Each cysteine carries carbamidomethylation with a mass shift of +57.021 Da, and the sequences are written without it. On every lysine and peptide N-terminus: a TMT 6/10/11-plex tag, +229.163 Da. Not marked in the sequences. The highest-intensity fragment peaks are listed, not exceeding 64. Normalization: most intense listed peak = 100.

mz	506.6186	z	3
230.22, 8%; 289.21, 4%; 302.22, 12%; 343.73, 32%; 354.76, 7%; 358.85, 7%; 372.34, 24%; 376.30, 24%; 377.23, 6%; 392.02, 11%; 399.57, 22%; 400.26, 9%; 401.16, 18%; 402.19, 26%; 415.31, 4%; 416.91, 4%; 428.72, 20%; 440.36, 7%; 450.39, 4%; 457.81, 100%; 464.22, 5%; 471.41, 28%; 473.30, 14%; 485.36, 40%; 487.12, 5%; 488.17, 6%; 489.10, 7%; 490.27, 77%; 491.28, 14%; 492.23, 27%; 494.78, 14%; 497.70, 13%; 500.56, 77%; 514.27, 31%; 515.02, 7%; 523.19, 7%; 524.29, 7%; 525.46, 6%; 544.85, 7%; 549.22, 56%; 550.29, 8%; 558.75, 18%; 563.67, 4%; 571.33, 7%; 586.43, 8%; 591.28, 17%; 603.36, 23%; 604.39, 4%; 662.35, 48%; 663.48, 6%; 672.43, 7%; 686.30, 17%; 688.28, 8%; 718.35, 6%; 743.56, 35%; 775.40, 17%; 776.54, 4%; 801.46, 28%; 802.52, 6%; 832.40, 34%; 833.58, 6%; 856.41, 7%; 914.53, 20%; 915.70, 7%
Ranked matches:
  FDVALGHFLNR [99%]
PTMs: only the fixed ones; Calculated mass: 1516.8353 Da; Precursor mass error: -0.9 ppm; Bond coverage: 10 of 10; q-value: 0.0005; Protein: Transmembrane protein (PAPYR_6318, A0ABQ8UFK2); Species: Paratrimastix pyriformis; Measured neutral mass: 1516.834 Da; Stretches of unproven order: none
Annotation:
mz,ion
289.21,y2
402.19,y3
549.22,y4
686.30,y5
343.73,y5^2+
372.34,y6^2+
856.41,y7
428.72,y7^2+
514.27,y9^2+
571.33,y10^2+
492.23,b2
591.28,b3
662.35,b4
775.40,b5
832.40,b6
485.36,b7^2+
558.75,b8^2+
672.43,b10^2+
500.56,parent-H2O^3+
550.29,y4 13C
663.48,b4 13C
776.54,b5 13C
833.58,b6 13C

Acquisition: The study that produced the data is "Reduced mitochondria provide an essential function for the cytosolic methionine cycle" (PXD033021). This sample is of Paratrimastix pyriformis origin. Sample conditions: material: cells; tmt channels: differential centrifugation subcellular fractions (LOPIT). Peptides were generated by digestion with trypsin. The peptide ions were fragmented by CID; the mass spectrometer was Orbitrap Fusion. The fragment scans are low resolution (about ±0.5 m/z).